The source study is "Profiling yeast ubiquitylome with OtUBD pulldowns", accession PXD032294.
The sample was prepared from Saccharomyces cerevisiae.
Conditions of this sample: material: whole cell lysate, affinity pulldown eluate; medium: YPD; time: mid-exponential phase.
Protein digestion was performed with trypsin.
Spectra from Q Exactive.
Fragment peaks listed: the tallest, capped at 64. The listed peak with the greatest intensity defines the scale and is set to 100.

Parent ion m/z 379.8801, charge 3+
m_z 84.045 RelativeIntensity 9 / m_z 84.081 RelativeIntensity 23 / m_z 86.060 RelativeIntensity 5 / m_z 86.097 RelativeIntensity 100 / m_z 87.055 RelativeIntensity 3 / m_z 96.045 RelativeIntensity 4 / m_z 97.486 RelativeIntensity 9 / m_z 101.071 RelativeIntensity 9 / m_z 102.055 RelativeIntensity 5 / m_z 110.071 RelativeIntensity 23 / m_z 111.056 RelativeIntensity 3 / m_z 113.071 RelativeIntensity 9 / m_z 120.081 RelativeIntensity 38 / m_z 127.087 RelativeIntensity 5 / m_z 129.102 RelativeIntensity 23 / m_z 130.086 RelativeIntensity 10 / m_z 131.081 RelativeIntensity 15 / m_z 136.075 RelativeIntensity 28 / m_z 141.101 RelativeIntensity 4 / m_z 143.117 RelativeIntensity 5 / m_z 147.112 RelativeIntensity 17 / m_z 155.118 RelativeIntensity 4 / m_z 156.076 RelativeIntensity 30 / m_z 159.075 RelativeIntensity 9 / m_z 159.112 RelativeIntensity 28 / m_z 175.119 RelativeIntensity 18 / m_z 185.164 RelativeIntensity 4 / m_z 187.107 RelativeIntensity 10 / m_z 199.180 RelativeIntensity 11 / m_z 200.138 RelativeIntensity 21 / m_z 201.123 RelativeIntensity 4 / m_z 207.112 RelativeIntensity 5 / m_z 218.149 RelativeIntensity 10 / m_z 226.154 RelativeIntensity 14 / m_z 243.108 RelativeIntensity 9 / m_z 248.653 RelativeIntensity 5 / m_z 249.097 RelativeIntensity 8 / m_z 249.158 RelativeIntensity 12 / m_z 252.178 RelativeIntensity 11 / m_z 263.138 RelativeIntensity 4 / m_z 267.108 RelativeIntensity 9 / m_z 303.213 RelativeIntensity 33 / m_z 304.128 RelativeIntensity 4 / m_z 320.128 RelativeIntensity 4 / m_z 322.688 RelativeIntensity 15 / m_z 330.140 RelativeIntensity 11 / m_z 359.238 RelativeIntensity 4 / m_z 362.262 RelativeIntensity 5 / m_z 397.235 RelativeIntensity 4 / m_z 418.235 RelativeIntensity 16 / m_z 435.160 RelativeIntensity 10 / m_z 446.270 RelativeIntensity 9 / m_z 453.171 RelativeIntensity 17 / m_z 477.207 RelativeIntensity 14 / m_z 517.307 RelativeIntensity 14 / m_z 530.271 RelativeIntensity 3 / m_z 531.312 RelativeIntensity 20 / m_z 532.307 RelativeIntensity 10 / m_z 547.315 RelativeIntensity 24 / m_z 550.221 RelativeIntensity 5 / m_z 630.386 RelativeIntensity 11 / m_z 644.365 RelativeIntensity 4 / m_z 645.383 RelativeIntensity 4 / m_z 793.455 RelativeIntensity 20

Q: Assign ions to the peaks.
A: y1 +R = 175.119; y2 +K = 303.213; y3 +D = 418.235; y4 +V = 517.307; y5 +L = 630.386; y6 +Y = 793.455; y6++ = 397.235; b2 +GT = 159.075; a2 = 131.081; imm(K-NH3) = 84.081; imm(L/I) = 86.097; imm(Y) = 136.075

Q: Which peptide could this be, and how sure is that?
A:
1. GTSVYLVDKR (0.99)

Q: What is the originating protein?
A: Exosome complex exonuclease DIS3 (DIS3, Q08162), residues 591 to 600.